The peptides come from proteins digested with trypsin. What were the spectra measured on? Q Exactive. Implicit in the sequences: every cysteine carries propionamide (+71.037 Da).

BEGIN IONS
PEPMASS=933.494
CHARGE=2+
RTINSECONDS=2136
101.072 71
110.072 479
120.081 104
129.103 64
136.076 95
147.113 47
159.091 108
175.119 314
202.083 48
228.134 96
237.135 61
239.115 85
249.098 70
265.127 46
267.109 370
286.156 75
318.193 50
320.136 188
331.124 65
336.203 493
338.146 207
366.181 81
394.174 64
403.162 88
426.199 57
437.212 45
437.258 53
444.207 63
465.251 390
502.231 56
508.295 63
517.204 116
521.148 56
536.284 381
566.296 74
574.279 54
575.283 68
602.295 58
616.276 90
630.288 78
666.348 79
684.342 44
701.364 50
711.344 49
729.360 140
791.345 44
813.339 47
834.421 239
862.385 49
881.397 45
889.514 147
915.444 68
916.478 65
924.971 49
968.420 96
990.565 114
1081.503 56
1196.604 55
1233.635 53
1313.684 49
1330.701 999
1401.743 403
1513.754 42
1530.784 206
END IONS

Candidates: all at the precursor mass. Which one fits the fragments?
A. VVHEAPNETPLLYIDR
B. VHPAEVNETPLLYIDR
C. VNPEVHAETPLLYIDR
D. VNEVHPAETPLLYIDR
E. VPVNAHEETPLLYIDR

Option: A; peptide: VVHEAPNETPLLYIDR.

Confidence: 99%
Annotated peaks: 110.072 immonium H, 136.076 immonium Y, 175.119 y1, 237.135 int VH, 239.115 int HE-CO, 249.098 int HE-H2O, 267.109 int HE, 318.193 b3-H2O, 320.136 int HEA-H2O, 336.203 b3, 338.146 int HEA, 366.181 int VHE, 437.212 int VHEA, 465.251 b4, 536.284 b5, 566.296 y4, 701.364 y12²⁺, 729.360 b7-H2O, 834.421 y14²⁺, 889.514 y7, 924.971 parent-NH3²⁺, 990.565 y8, 1233.635 y10, 1313.684 y11-NH3, 1330.701 y11, 1401.743 y12, 1513.754 y13-NH3, 1530.784 y13